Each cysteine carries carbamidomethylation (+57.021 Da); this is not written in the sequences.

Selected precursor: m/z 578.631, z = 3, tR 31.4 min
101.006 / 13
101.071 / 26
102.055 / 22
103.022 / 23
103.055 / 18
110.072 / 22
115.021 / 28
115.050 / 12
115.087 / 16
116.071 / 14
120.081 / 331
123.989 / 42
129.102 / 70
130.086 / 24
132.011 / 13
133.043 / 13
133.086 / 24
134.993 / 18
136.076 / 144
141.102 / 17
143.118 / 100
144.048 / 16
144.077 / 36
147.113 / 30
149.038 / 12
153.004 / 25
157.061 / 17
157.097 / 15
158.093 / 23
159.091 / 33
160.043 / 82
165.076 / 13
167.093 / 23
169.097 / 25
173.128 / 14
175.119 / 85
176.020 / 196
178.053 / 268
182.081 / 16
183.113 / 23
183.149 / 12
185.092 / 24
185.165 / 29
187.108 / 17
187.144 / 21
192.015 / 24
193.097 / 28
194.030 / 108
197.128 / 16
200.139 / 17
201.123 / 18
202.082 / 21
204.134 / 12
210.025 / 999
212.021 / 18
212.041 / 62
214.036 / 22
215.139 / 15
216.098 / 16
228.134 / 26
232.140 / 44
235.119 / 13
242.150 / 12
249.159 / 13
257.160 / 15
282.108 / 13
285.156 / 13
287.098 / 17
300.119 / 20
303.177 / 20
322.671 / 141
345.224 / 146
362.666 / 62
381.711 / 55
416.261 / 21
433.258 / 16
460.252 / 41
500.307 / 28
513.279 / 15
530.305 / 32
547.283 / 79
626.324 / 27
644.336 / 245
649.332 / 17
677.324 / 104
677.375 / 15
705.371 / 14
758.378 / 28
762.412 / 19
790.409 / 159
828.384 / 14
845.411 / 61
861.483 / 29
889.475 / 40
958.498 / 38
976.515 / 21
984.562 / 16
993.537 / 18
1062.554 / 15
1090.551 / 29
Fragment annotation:
175.119  y1 +R
232.140  y2 +G
345.224  y3 +I
460.252  y4 +D
547.283  y5 +S
644.336  y6 +P
322.671  y6^2
758.378  y7 +N
845.411  y8 +S
433.258  b3 +YLR
677.324  b5 +DE
790.409  b6 +L
889.475  b7 +V
976.515  b8 +S
1090.551  b9 +N
158.093  y1-NH3
626.324  y6-H2O
828.384  y8-NH3
958.498  b8-H2O
249.159  a2
649.332  a5
762.412  a6
861.483  a7
1062.554  a9
282.108  PSD-H2O internal
300.119  PSD internal
102.055  imm. E
136.076  imm. Y
Best hit: YLRDELVSNPSDIGR (99%)
PTMs: none
Cleavages seen: 11 of 14
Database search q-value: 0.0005
Protein match: Fibrinogen C-terminal domain-containing protein (A0A1I8J3T0)
Protein's organism: Macrostomum lignano
Neutral mass: 1732.871 Da

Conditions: Sample organism: Macrostomum lignano. Protein digestion was performed with trypsin. Measured on Q Exactive (HCD).